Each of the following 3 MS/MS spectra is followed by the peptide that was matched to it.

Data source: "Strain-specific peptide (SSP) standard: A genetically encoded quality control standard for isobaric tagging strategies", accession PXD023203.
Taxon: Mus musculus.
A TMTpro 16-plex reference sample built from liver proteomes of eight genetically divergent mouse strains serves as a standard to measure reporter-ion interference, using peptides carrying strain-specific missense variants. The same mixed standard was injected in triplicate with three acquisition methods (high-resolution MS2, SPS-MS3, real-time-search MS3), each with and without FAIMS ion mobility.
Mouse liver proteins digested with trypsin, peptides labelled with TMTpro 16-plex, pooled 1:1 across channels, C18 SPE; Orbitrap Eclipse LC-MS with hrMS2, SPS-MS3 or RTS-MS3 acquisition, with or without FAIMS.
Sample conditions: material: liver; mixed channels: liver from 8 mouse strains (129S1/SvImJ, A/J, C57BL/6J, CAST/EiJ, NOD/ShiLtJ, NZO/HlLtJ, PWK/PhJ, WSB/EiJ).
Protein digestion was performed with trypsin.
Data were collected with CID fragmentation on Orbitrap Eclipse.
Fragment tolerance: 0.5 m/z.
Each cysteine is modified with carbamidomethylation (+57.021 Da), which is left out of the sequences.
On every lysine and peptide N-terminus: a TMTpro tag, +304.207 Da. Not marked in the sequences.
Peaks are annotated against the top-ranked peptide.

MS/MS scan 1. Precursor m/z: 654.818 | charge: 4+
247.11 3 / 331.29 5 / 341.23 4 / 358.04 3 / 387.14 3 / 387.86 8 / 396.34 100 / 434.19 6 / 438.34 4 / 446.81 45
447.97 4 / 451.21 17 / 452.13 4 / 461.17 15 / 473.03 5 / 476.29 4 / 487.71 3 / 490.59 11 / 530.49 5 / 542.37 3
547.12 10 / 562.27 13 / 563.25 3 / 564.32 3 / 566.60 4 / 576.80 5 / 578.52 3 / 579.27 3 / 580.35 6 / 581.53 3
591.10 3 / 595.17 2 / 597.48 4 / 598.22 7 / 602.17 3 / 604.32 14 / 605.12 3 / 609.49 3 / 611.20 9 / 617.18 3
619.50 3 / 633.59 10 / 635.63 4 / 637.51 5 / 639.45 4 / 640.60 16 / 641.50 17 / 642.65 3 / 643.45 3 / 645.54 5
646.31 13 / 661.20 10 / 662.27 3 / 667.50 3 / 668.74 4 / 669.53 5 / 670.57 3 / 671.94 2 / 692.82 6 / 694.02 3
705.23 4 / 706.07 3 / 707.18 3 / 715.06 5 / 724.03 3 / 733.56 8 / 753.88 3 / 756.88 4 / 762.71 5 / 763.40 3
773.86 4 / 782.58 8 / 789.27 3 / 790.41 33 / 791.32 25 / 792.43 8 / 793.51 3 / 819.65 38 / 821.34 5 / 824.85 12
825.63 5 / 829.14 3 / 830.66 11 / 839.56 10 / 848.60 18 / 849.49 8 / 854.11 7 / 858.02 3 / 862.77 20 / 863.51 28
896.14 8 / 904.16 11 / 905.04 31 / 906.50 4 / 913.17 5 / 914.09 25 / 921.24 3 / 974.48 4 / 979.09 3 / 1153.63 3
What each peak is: 396.34 y4++ | 446.81 y5++ | 451.21 y1 | 452.13 y1 isotope | 461.17 b6++ | 562.27 b3 or y2-H2O | 580.35 y2 | 581.53 y2 isotope | 604.32 y8++ | 640.60 b9++ | 661.20 b4 | 662.27 b4 isotope | 790.41 b5 | 819.65 b12++ | 839.56 y12-H2O++ | 848.60 y12++ | 862.77 b13++ | 914.09 y13++
Proposed peptide: EAGVEMDDEEDLSTPNEK (almost certain, 99%)
Modified residues: only the fixed ones; Chemical formula: C96[13C]14H176N22[15N]4O44S; Backbone bonds with an ion: 10 of 17; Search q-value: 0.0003; Precursor neutral mass: 2615.243 Da; Stretches of unproven order: E1-V4, D7-E9, D11-L12, P15-N16

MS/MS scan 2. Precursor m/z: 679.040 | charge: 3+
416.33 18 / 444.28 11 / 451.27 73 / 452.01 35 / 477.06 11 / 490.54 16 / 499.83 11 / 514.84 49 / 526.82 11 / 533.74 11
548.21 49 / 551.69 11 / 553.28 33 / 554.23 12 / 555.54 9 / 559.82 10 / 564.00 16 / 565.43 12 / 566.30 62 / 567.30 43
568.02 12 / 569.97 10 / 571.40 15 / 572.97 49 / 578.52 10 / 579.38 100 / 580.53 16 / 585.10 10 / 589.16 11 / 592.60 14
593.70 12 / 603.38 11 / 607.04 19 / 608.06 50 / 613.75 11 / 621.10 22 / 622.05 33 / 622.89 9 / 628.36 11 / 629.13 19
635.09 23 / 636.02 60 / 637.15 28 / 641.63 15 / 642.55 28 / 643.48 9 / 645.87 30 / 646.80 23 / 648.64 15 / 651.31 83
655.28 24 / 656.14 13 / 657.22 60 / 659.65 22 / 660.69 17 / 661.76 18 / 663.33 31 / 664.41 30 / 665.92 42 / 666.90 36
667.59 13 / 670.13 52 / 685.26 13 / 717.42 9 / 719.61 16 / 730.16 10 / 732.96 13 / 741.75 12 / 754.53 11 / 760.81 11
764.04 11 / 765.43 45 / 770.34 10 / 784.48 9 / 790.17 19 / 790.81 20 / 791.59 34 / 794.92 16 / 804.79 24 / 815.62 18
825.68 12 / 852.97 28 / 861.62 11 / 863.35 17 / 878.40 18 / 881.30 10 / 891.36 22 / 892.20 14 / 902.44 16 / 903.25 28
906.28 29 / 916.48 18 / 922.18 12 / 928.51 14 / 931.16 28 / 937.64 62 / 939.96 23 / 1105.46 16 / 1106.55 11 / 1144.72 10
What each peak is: 416.33 y3 | 514.84 b7++ | 553.28 y4 | 554.23 y4 isotope | 572.97 y9++ | 579.38 b8++ | 636.02 b9++ | 765.43 y6 | 815.62 y14++ | 878.40 y7 | 891.36 b6 | 892.20 b6 isotope | 931.16 b14++ | 1144.72 y9
Proposed peptide: TPGAMEHELVLHQLR (almost certain, 99%)
Modified residues: only the fixed ones; Chemical formula: C83[13C]7H148N24[15N]2O25S; Backbone bonds with an ion: 8 of 14; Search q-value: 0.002; Precursor neutral mass: 2034.098 Da; Stretches of unproven order: P2-E6, V10-L11, Q13-L14

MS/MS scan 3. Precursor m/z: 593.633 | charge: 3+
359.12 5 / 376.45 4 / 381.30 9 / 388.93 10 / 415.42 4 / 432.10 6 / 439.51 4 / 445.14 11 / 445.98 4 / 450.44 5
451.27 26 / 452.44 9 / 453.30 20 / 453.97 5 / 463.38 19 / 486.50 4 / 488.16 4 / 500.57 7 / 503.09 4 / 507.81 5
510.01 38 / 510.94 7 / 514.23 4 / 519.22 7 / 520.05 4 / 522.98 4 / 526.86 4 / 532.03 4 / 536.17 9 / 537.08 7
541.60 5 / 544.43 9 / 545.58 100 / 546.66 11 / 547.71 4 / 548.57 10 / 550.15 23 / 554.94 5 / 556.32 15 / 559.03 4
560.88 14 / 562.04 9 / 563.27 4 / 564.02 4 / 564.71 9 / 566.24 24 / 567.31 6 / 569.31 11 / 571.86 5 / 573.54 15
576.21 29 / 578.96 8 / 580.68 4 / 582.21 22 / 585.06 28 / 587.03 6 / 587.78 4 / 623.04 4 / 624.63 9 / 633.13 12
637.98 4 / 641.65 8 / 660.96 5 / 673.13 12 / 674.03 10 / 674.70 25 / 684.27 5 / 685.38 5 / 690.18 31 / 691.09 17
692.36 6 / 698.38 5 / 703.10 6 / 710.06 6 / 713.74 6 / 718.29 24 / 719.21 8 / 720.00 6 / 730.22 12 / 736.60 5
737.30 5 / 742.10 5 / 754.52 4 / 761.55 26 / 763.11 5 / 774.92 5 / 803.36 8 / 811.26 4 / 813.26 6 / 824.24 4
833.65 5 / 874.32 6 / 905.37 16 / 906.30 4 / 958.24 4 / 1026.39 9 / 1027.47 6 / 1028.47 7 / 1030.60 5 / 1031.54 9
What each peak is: 381.30 y7++ | 432.10 y3 | 510.01 b6++ | 519.22 y4 | 545.58 b7++ | 633.13 y5 | 690.18 y6 | 691.09 y6 isotope | 874.32 y8 | 905.37 b5 | 906.30 b5 isotope
Proposed peptide: DLQDELAGNSEQR (highly likely, 90%)
Modified residues: only the fixed ones; Chemical formula: C66[13C]7H120N20[15N]2O29; Backbone bonds with an ion: 6 of 12; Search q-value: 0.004; Precursor neutral mass: 1777.877 Da; Stretches of unproven order: D1-E5, E11-R13